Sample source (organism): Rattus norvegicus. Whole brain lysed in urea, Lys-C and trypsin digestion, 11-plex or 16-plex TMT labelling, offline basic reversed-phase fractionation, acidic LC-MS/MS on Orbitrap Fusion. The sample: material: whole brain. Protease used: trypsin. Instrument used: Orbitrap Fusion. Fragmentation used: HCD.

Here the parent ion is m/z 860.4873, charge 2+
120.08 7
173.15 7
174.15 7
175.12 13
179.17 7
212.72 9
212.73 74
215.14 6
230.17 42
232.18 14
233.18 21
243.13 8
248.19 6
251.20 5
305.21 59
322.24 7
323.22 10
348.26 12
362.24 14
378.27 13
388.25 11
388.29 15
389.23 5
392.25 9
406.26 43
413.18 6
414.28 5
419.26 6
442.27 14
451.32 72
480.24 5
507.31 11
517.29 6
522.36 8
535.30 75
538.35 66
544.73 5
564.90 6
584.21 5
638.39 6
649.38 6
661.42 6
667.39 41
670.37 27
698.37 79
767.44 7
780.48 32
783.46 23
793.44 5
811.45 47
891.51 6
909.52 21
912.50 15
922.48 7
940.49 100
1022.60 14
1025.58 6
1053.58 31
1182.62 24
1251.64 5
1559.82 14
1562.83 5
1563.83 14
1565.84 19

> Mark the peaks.
451.32 (y1), 538.35 (y2), 667.39 (y3), 780.48 (y4), 909.52 (y5), 1022.60 (y6), 406.26 (b1), 535.30 (b2), 698.37 (b3), 811.45 (b4), 940.49 (b5), 1053.58 (b6), 1182.62 (b7), 649.38 (y3-H2O), 891.51 (y5-H2O), 517.29 (b2-H2O), 793.44 (b4-H2O), 922.48 (b5-H2O), 1251.64 (b8-H2O), 378.27 (a1), 507.31 (a2), 670.37 (a3), 783.46 (a4), 912.50 (a5), 1025.58 (a6), 215.14 (int LE-CO), 243.13 (int LE), 305.21 (intact tag)

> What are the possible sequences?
{"(+304.21)-TEYLEIESK(+304.21)": "99%"}

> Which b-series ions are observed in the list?
b1, b2, b3, b4, b5, b6 and b7.